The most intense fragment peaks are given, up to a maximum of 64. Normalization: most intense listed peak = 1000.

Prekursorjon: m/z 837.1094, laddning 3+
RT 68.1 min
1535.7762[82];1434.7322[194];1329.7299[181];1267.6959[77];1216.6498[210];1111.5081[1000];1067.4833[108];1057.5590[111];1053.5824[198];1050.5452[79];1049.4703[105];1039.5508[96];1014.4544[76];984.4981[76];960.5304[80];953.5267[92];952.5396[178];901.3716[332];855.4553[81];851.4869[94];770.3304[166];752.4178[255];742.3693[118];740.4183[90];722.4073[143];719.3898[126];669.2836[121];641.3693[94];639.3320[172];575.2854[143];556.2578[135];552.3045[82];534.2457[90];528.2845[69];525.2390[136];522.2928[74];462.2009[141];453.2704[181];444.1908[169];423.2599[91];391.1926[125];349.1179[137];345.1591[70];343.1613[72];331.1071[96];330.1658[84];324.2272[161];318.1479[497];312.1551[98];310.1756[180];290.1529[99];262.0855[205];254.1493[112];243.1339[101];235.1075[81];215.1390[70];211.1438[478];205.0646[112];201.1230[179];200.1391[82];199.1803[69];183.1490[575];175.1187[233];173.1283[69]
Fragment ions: 310.1756 is y2 +YK; 423.2599 is y3 +I; 552.3045 is y4 +E; 639.3320 is y5 +S; 752.4178 is y6 +L; 851.4869 is y7 +V; 952.5396 is y8 +T; 1053.5824 is y9 +T; 1216.6498 is y10 +Y; 1329.7299 is y11 +L; 262.0855 is b2 +M(+15.99)N; 349.1179 is b3 +S; 462.2009 is b4 +L; 575.2854 is b5 +I; 1067.4833 is b10; 331.1071 is b3-H2O; 444.1908 is b4-H2O; 1049.4703 is b10-H2O; 312.1551 is int LSE-H2O; 330.1658 is int LSE
Sequence: M(+15.99)NSLISFGNSILYTTVLSEIYK 0.90
Modified residues: oxidation on M1
Chemical formula: C114H181N25O36S
Monoisotopic mass: 2508.2822 Da
Error: +9.6 ppm
Bonds covered: 15 of 21
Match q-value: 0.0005
Source protein: CRISPR-associated endonuclease Cas1 (cas1, A3DHS0)
Residues: 190-211
Species: Acetivibrio thermocellus
Residues whose order the peaks leave open: M1-N2, S6-S10, Y21-K22

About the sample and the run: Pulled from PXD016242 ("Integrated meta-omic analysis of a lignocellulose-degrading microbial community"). The sample: organism: SEM1b microbial consortium (Ruminiclostridium thermocellum, Coprothermobacter proteolyticus, Methanothermobacter thermautotrophicus and others); material: cells from culture; medium: spruce cellulose medium; time: 13 h. Enzymatic digestion was performed using trypsin. Fragment spectra were generated by HCD and measured on Q Exactive.